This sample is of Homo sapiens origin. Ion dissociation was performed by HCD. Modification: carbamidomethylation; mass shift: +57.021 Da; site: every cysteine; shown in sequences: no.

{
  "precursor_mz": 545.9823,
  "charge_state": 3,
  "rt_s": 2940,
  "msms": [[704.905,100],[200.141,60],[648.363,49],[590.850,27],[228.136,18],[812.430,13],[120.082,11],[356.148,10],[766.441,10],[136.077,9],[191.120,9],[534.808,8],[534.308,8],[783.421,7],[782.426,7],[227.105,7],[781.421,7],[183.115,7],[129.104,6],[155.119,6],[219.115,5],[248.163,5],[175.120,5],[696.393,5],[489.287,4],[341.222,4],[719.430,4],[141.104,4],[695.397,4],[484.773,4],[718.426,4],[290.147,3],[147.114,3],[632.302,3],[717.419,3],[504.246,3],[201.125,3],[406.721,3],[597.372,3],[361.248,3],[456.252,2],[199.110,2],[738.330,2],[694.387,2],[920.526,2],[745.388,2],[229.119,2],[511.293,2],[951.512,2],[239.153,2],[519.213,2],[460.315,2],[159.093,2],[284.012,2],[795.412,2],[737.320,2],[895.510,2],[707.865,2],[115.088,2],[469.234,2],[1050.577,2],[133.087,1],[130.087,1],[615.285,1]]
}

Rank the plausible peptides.
NILDIVRPPESGLGR [99%]

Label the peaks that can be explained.
175.120 (y1) | 489.287 (y5) | 812.430 (y8) | 406.721 (y8++) | 484.773 (y9++) | 534.308 (y10++) | 590.850 (y11++) | 648.363 (y12++) | 704.905 (y13++) | 228.136 (b2) | 341.222 (b3) | 456.252 (b4) | 795.412 (y8-NH3) | 951.512 (y9-NH3) | 1050.577 (y10-NH3) | 696.393 (y13-NH3++) | 694.387 (b13-NH3++) | 200.141 (a2) | 199.110 (int(PE-CO)) | 201.125 (int(LD-CO)) | 227.105 (int(PE)) | 229.119 (int(LD)) | 534.808 (y10++ M+1)

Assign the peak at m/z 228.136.
m/z 228.136: b2, the first 2 residues (NI), charge 1+.

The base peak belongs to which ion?
Peak m/z 704.905 -> y13++: the last 13 residues (LDIVRPPESGLGR), charge 2+.

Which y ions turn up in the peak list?
y1, y5, y8, y9, y10, y11, y12 and y13.